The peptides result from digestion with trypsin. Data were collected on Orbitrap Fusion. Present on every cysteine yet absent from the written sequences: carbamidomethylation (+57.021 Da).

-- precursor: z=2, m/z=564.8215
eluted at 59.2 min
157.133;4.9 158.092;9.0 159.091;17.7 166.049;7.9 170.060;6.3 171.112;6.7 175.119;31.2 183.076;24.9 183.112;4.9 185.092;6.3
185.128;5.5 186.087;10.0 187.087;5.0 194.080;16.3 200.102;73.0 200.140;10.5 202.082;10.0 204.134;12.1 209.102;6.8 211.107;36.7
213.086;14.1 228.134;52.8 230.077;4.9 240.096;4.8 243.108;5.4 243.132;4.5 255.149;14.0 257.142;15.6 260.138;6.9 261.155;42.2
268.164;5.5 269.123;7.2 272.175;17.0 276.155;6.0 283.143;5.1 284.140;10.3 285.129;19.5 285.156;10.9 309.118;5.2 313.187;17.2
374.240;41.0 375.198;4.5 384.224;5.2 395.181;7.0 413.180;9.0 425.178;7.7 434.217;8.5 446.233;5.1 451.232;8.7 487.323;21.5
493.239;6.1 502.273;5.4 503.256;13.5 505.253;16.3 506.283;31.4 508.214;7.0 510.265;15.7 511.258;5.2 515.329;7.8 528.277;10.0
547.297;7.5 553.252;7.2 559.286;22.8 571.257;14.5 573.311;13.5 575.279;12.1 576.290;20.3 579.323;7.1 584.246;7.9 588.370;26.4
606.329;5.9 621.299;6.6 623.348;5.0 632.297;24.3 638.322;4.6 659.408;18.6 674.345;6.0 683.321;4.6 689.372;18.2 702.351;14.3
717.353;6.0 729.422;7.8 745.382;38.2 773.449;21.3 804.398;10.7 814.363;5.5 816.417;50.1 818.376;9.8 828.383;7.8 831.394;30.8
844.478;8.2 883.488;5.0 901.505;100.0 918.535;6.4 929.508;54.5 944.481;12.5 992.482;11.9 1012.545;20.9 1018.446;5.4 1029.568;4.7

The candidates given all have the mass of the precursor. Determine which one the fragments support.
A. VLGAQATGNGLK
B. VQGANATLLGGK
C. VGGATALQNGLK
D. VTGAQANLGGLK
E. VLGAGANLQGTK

Final answer: B, VQGANATLLGGK. Count of matched b and y ions: 1 for A, 11 for B, 3 for C, 4 for D and 1 for E.

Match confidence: 99%
Ions assigned: [(200.14, "a_2"), (204.13, "y_2"), (211.11, "b_2-NH3"), (228.13, "b_2"), (243.11, "internal GAN"), (261.16, "y_3"), (285.16, "b_3"), (374.24, "y_4"), (487.32, "y_5"), (506.28, "y_11-H2O++"), (588.37, "y_6"), (659.41, "y_7"), (773.45, "y_8"), (901.51, "y_10"), (1012.55, "y_11-NH3"), (1029.57, "y_11")]
Probably co-isolated: NDPDLAAGMAR (2+, m/z 565.77): y_1 175.12, b_2 230.08, y_4 434.22, y_5 505.25, y_6 576.29, y_7 689.37, y_8 804.40